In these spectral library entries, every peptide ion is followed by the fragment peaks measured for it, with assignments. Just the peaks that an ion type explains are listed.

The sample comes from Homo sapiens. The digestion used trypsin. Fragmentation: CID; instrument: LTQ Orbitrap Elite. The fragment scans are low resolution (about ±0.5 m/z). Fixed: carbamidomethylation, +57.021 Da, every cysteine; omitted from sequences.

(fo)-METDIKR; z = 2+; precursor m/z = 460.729
160.0 / 3.36 (b1)
175.1 / 9.87 (y1)
261.1 / 3.25 (a2)
271.1 / 4.53 (b2-H2O)
289.1 / 11.69 (b2)
303.3 / 14.05 (y2)
316.8 / 32.86 (y5^2+)
372.3 / 18.93 (b3-H2O or y6-H2O^2+)
390.2 / 3.70 (b3)
416.3 / 32.64 (y3)
417.3 / 3.91 (y3 isotope)
451.6 / 100.00 (parent-H2O^2+)
487.2 / 14.05 (b4-H2O)
488.2 / 2.86 (b4-H2O isotope)
505.1 / 9.01 (b4)
531.4 / 30.00 (y4)
532.4 / 4.30 (y4 isotope)
632.4 / 47.68 (y5)
633.5 / 15.43 (y5 isotope)
761.4 / 3.23 (y6)
Conf.: 85%